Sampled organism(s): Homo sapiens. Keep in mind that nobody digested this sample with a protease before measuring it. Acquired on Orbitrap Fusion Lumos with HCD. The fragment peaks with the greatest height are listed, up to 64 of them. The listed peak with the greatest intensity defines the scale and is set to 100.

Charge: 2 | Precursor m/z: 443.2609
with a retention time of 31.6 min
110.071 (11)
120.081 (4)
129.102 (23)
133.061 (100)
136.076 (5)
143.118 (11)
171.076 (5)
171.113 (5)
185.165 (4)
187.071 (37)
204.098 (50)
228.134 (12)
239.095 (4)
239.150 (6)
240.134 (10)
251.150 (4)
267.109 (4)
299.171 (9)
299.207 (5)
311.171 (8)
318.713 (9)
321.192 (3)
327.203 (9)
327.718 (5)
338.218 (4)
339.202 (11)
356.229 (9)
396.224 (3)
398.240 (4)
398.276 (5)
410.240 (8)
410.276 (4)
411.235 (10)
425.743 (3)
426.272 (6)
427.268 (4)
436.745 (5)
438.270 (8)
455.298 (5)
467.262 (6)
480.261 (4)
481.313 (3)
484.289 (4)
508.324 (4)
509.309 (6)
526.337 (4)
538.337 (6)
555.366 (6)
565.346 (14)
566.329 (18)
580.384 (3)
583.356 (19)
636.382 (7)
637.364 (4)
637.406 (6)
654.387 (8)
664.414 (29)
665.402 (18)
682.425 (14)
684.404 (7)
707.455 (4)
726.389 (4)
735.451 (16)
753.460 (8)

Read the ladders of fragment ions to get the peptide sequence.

The precursor appears at m/z 443.2609 with charge 2+; its neutral mass is 884.507 Da.

b ladder from the N-terminus, baseline proton = 1.007:
b(n) 356.229: +355.222 = unidentified residues
b(n) 455.298: +99.069 = V
b(n) 526.337: +71.039 = A
b(n) 583.356: +57.019 = G
b(n) 682.425: +99.069 = V
b(n) 753.460: +71.035 = A
Gap between the last b ion and the whole peptide (MH+, less water): 114.04 = N

These singly charged ions give only part of the sequence: [355.222]VAGVAN.

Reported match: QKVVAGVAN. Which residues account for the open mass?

The gap of 355.222 is QKV, calculated 355.222.
Total: 884.508 Da calculated, 884.507 Da from the precursor.

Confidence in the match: very high, 99%
Interpreted peaks: 133.061: y1 | 143.118: internal-VA-CO | 171.113: internal-VA | 187.071: y2-NH3 | 204.098: y2 | 228.134: internal-VAG | 239.150: b2-H2O | 240.134: b2-NH3 | 299.171: internal-AGVA | 327.203: internal-VVAG | 338.218: b3-H2O | 339.202: b3-NH3 | 356.229: b3 | 398.276: internal-KVVA | 438.270: b4-NH3 | 455.298: b4 | 508.324: b5-H2O | 509.309: b5-NH3 | 526.337: b5 | 565.346: b6-H2O | 566.329: b6-NH3 | 583.356: b6 | 664.414: b7-H2O | 665.402: b7-NH3 | 682.425: b7 | 735.451: b8-H2O | 753.460: b8